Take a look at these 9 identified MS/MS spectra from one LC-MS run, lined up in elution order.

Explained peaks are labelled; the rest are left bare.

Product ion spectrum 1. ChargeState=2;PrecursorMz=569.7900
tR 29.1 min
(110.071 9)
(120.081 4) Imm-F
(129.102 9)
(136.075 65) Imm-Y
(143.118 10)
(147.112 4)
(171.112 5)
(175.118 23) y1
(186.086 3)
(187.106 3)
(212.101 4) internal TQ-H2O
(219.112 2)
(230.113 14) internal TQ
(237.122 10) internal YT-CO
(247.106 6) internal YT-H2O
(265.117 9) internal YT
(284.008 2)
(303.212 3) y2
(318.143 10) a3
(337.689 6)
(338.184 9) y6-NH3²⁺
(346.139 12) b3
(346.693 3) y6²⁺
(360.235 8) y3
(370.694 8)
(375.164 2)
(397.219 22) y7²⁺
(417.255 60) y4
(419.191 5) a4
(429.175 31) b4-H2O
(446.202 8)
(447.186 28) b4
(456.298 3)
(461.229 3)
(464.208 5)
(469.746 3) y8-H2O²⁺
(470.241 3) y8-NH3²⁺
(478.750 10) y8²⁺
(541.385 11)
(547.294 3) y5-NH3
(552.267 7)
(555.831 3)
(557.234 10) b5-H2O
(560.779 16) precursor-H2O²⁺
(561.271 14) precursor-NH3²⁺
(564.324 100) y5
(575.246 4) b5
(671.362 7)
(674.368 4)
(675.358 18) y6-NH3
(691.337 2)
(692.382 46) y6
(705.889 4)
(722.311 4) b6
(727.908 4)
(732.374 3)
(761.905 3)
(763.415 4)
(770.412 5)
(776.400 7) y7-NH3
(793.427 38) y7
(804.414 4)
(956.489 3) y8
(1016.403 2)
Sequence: (pyro)-QAYTQFGGKR, fairly confident
Monoisotopic mass: 1137.5567 Da
Organism: Homo sapiens
Order not shown by the fragments: Q1-A2

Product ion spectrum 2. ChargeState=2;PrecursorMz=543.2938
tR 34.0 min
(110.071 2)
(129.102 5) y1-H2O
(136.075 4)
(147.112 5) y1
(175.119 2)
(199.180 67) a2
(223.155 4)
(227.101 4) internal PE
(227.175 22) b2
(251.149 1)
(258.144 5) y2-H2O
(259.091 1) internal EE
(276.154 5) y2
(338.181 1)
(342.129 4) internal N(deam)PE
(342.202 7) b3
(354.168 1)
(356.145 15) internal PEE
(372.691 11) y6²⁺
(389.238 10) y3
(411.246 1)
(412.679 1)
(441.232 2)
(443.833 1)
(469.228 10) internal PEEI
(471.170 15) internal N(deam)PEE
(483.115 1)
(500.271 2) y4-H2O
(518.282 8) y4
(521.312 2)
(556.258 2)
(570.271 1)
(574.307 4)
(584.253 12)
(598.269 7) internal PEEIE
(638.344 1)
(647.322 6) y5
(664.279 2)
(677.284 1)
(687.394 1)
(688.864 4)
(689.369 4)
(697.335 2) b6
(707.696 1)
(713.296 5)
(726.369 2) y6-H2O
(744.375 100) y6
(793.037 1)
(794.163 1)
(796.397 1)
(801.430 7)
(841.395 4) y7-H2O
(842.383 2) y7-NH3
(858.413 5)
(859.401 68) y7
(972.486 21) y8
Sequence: ILN(deam)PEEIEK, fairly confident
Monoisotopic mass: 1084.5652 Da
Organism: Homo sapiens
Order not shown by the fragments: none

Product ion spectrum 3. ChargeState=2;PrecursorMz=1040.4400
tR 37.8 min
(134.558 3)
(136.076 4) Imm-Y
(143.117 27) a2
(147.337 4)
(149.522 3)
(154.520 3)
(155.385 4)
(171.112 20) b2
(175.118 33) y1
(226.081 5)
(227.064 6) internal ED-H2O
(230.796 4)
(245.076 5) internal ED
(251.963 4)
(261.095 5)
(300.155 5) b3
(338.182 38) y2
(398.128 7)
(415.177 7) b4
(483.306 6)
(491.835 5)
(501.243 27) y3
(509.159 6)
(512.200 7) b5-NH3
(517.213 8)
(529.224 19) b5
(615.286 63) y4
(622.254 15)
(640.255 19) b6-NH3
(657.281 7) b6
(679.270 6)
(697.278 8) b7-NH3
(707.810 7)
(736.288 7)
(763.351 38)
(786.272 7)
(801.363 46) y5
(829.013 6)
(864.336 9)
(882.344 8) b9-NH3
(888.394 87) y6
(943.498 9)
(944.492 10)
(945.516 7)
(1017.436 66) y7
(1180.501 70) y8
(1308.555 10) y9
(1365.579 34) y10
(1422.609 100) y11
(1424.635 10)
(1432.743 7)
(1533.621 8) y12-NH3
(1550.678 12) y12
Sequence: GLEDNQGGQYESWNYYR via the M+1 peak, fairly confident
Monoisotopic mass: 2077.8766 Da
Organism: Homo sapiens
Order not shown by the fragments: G1-L2

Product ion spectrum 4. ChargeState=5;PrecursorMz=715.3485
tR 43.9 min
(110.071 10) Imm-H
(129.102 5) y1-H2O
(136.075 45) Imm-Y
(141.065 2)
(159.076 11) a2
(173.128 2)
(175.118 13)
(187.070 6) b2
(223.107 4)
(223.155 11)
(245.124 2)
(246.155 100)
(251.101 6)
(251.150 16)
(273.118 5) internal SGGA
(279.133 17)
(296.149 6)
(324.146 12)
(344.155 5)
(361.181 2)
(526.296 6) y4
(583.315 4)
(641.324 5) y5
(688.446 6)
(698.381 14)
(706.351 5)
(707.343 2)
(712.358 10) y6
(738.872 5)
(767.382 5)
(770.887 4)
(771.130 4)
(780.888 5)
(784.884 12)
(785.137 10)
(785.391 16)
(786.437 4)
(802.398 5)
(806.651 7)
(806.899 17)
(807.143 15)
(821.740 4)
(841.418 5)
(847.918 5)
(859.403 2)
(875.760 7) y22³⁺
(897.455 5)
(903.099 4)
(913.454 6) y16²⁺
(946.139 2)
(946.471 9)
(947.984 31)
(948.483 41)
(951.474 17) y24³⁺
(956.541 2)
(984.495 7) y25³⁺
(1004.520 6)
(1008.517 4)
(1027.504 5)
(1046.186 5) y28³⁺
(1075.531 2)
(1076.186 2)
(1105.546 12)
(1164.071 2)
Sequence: DAYSGGAVNLYHVREDGWIRVSSDNVADLHEK, fairly confident
Monoisotopic mass: 3571.7080 Da
Organism: Homo sapiens
Order not shown by the fragments: D1-A2, Y3-S4, G5-A7, N9-L10, Y11-D16, G17-V26, L29-K32

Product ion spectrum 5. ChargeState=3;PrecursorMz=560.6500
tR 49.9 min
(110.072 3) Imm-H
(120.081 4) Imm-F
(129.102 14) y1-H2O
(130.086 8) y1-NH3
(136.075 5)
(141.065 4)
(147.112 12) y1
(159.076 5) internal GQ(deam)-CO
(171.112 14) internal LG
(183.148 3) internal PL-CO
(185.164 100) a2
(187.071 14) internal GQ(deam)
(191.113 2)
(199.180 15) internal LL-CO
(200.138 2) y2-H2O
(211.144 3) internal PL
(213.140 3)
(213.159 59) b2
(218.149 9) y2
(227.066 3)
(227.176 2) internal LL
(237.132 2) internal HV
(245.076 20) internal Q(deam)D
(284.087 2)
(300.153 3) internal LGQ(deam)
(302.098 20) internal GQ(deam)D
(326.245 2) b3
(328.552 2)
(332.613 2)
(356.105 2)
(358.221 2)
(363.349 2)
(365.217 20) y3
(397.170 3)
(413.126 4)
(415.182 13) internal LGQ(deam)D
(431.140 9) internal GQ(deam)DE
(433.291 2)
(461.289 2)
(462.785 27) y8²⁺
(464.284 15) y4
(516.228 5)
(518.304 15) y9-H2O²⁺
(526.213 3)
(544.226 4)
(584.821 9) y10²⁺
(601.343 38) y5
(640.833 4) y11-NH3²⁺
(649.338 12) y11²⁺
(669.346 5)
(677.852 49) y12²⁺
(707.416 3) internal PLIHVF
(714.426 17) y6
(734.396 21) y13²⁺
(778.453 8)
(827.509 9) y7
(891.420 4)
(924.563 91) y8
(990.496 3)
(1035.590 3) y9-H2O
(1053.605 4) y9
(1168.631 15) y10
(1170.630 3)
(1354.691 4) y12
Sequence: VLLGQ(deam)DEPLIHVFAK, confident
Monoisotopic mass: 1678.9294 Da
Organism: Homo sapiens
Order not shown by the fragments: V1-L2

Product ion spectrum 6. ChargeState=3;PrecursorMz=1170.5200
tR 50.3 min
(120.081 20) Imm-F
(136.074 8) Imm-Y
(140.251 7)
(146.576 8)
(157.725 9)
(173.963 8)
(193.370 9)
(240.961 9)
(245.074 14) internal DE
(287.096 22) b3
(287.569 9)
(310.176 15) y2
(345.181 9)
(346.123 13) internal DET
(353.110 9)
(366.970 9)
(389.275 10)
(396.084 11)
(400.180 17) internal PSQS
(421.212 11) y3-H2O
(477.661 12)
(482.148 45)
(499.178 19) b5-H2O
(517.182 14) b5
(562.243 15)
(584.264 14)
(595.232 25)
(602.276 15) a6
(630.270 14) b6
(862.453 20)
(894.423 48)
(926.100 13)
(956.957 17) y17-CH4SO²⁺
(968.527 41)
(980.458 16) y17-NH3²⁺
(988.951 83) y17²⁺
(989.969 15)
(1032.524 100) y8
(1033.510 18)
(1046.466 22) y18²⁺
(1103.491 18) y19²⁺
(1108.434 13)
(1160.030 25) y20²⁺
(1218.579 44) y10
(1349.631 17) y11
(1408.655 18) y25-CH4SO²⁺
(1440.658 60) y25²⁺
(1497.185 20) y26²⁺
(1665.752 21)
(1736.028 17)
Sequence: GNDETIGFEDILNDPSQSEVMGEPHLM(ox)VEYK, fairly confident
Monoisotopic mass: 3508.5650 Da
Organism: Homo sapiens
Order not shown by the fragments: G1-D3, E4-T5, G7-I11, P15-V20, G22-E23, P24-E29, Y30-K31

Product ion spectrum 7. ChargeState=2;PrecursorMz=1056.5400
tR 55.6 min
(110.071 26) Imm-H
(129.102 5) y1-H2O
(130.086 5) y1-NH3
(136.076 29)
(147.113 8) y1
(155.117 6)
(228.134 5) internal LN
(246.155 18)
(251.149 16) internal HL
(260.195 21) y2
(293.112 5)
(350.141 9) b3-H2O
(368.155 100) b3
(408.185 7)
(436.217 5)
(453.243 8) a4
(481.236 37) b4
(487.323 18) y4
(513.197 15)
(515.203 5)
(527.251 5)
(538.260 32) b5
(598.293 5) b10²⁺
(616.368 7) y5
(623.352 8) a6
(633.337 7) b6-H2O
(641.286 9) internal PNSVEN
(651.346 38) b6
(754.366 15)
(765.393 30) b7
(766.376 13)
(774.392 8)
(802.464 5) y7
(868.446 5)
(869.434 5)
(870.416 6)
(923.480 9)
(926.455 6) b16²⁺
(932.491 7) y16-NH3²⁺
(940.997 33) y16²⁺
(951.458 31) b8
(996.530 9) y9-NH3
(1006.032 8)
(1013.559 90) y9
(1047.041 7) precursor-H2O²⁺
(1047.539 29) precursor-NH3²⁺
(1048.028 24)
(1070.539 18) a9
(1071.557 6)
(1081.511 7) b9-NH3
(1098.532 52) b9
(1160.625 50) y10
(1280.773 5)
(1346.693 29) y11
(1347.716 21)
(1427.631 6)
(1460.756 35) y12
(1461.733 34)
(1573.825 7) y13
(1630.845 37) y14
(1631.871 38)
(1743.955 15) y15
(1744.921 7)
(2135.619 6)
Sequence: TEHLGLNWFPNSVENILK via the M+1 peak, fairly confident
Monoisotopic mass: 2110.0847 Da
Organism: Homo sapiens
Order not shown by the fragments: T1-E2, S12-V13, N15-I16

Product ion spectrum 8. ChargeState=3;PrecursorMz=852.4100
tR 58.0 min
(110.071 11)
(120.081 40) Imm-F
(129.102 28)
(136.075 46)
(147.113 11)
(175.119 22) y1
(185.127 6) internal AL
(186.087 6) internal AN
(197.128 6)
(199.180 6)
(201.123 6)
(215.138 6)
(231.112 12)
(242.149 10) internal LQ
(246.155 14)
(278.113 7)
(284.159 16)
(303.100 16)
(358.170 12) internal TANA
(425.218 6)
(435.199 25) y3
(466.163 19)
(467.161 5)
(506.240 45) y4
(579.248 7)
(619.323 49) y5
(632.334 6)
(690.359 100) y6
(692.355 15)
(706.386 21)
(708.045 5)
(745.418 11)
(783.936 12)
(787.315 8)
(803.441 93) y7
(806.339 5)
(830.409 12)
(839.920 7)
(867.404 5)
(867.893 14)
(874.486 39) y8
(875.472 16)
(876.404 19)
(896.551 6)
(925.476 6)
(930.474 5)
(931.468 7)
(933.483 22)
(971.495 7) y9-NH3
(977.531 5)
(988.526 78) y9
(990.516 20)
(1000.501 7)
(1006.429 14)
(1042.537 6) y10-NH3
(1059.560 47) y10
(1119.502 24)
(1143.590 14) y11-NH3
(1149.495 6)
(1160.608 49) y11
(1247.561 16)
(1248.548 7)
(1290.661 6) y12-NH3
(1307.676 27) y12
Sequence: (ac)-EGMTKEEC(cam)LQFTANALALAMER, fairly confident
Monoisotopic mass: 2554.1866 Da
Organism: Homo sapiens
Order not shown by the fragments: E1-Q10, M20-E21

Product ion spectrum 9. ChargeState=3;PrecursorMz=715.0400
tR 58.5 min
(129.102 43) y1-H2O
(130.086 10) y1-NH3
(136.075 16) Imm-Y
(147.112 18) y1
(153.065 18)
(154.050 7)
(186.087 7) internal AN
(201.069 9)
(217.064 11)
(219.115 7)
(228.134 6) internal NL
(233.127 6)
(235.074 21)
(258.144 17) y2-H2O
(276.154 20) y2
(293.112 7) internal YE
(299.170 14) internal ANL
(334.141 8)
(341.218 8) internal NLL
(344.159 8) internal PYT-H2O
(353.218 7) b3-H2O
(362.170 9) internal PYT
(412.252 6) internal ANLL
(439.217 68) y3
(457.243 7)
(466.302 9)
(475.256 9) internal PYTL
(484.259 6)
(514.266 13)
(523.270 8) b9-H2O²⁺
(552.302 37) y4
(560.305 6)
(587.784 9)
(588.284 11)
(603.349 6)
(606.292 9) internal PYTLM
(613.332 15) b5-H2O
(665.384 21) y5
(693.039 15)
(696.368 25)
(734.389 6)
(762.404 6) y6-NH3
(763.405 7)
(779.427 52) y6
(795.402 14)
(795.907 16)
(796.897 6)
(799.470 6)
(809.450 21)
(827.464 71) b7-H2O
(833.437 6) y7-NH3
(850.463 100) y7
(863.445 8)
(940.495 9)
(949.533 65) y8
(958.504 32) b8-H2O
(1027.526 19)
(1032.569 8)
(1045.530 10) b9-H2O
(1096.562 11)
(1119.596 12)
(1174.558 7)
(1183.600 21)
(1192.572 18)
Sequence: Q(deam)IKPYTLMSMVANLLYEK, fairly confident
Monoisotopic mass: 2142.1105 Da
Organism: Homo sapiens
Order not shown by the fragments: Q1-M10

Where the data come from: The sample was prepared from Homo sapiens. Peptides were produced with trypsin as the protease. Acquired with HCD fragmentation.